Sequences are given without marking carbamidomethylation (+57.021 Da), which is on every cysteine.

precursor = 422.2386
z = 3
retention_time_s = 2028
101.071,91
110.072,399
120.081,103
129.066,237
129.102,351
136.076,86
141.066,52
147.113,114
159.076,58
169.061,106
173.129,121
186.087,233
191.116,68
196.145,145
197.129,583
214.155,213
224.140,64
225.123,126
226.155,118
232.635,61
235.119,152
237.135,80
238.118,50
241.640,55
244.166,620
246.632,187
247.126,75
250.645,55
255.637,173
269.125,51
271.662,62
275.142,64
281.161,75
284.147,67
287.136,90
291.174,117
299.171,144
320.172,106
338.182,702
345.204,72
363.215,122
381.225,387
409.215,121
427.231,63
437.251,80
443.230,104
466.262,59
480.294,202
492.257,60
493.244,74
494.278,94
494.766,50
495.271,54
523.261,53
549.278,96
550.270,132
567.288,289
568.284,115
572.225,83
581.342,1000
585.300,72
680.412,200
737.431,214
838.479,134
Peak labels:
| m/z | ion |
|---|---|
| 101.071 | a1 |
| 110.072 | immonium H |
| 129.102 | y1-18 |
| 141.066 | int TG-18 |
| 147.113 | y1 |
| 159.076 | int TG |
| 186.087 | int GQ |
| 191.116 | y3^2 |
| 214.155 | a2 |
| 224.140 | b2-18 |
| 225.123 | b2-17 |
| 226.155 | y2-18 |
| 235.119 | int HP |
| 237.135 | int VH |
| 244.166 | y2 |
| 269.125 | int GQT-18 |
| 281.161 | b3-18 |
| 287.136 | int GQT |
| 291.174 | y5^2 |
| 299.171 | b3 |
| 320.172 | int TVH-18 |
| 338.182 | int TVH |
| 363.215 | y3-18 |
| 381.225 | y3 |
| 409.215 | b4-18 |
| 427.231 | b4 |
| 437.251 | int VTVH |
| 480.294 | y4 |
| 567.288 | b6-18 |
| 581.342 | y5 |
| 585.300 | b6 |
| 680.412 | y6 |
| 737.431 | y7 |
| 838.479 | y8 |
Candidate sequences:
1. QIGQTGVTVHPK, very high
Monoisotopic mass: 1263.6935 Da
Precursor error: +0.3 ppm
Bond coverage: 9 of 11
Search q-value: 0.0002
Protein match: Electron transfer flavoprotein, alpha subunit (etfA, D8DYC6)
Measured neutral mass: 1263.694 Da
Residues the ladder does not order: Q1-G3

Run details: Source organism: Segatella baroniae B14. Enzyme: trypsin. Fragment spectra were generated by HCD and measured on Q Exactive HF.